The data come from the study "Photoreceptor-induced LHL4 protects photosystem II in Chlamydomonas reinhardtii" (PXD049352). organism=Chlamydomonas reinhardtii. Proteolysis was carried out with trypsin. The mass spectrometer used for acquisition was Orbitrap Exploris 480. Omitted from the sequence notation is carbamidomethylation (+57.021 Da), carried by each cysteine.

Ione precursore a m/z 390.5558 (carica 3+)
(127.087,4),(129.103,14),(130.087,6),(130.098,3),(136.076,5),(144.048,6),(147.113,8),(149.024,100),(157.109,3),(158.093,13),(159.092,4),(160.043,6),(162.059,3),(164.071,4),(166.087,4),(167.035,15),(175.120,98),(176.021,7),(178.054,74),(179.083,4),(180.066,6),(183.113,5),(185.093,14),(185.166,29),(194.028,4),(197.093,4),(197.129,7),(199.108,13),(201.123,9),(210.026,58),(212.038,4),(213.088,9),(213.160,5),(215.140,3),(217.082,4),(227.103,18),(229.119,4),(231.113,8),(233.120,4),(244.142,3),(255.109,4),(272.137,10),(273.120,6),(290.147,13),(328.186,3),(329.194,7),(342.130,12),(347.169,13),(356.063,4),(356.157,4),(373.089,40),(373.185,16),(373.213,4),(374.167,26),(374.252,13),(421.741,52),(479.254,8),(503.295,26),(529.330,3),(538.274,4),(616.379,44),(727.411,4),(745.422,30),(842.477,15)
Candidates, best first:
#1 VLDPEIEAKR 99%
Mods: none | Formula: C51H88N14O17 | Calculated mass: 1168.6452 Da | Bonds covered: 7 of 9 | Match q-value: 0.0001 | Precursor neutral mass: 1168.646 Da | Order not shown by the fragments: V1-L2, A8-K9
Labelled peaks: y1-H2O 157.11 | y1-NH3 158.09 | y1 175.12 | a2 185.17 | b2 213.16 | b3 328.19 | internal DPE 342.13 | y6^2+ 373.21 | y3 374.25 | y7^2+ 421.74 | y8^2+ 479.25 | y4 503.30 | y5 616.38 | y6-H2O 727.41 | y6 745.42 | y7 842.48